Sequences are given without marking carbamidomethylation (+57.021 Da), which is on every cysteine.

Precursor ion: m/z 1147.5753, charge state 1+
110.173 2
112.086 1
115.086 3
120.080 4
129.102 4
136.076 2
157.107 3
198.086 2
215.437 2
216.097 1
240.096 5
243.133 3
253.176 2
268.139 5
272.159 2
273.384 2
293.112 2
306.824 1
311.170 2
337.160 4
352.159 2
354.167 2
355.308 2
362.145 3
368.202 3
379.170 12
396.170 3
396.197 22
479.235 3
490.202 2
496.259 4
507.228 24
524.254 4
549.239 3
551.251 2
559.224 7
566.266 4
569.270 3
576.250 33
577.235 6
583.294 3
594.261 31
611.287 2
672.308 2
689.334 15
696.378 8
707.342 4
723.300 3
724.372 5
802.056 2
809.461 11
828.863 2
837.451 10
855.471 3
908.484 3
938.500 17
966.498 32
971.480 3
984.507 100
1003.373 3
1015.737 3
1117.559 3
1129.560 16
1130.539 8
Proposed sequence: (pyro)-QQRQSLIEY
Est. probability: 0.99
Chemical formula: C50H78N14O17; Matched intensity: 45%; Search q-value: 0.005; Source protein: IQ calmodulin-binding motif-containing protein 1 (IQCB1, Q15051); Position in protein: 409-417; Stretches of unproven order: Q1-Q2
Peak labels: 966.498 (b8+) | 594.261 (b5-NH3+) | 507.228 (b4-NH3+) | 396.197 (b3+) | 938.500 (a8+) | 1129.560 (precursor-H2O+) | 809.461 (a7+) | 837.451 (b7+) | 1130.539 (precursor-NH3+) | 696.378 (a6+) | 240.096 (b2+) | 724.372 (b6+) | 707.342 (b6-NH3+) | 524.254 (b4+) | 496.259 (a4+) | 583.294 (a5+) | 908.484 (y7+) | 368.202 (a3+) | 136.076 (Y immonium) | 611.287 (b5+) | 293.112 (y2-H2O+) | 112.086 (R-NH3 immonium)

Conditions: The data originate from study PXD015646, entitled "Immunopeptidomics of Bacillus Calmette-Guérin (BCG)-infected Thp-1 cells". Sample details: organism: Homo sapiens infected with Mycobacterium bovis BCG; strain: THP-1; material: macrophage-like cells (PMA-differentiated); treatment: infection with BCG-GFP; extract: HLA class I-bound peptides (W6/32 immunoprecipitation); fraction: pooled odd HPLC fractions. Measurement was carried out with no protease digestion. Instrument: Orbitrap Fusion Lumos.